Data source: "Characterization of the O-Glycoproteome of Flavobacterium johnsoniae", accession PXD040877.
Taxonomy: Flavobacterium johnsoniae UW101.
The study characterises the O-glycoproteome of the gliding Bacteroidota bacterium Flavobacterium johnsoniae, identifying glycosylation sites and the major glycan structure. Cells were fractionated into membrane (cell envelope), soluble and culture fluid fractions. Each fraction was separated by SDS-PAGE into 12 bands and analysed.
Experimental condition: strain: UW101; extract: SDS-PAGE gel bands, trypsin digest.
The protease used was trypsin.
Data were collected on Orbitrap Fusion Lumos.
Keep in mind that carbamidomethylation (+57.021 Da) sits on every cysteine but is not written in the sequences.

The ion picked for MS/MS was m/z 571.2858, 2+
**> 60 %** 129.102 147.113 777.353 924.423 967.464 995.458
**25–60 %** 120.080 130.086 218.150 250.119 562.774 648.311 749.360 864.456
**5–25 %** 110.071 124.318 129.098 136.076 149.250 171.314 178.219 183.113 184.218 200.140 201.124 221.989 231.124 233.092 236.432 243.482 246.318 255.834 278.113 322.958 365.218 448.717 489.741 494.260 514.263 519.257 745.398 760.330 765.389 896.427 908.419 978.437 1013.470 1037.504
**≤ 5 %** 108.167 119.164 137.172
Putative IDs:
* NYVRDEFAK: 99%
Modified residues: none
Molecular formula: C51H76N14O16
Precursor error: +0.6 ppm
Matched intensity: 83%
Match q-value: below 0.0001
Source protein: Orotate phosphoribosyltransferase (pyrE, A5FGN8)
Neutral mass: 1140.557 Da
Interpreted peaks: 120.080 (immonium F); 129.102 (y1-H2O); 130.086 (y1-NH3); 136.076 (immonium Y); 147.113 (y1); 200.140 (y2-H2O); 201.124 (y2-NH3); 218.150 (y2); 250.119 (a2); 278.113 (b2); 365.218 (y3); 494.260 (y4); 514.263 (y8^2); 562.774 (parent-NH3^2); 648.311 (b5); 749.360 (a6); 760.330 (b6-NH3); 765.389 (y6); 777.353 (b6); 864.456 (y7); 896.427 (a7); 924.423 (b7); 967.464 (a8); 978.437 (b8-NH3); 995.458 (b8)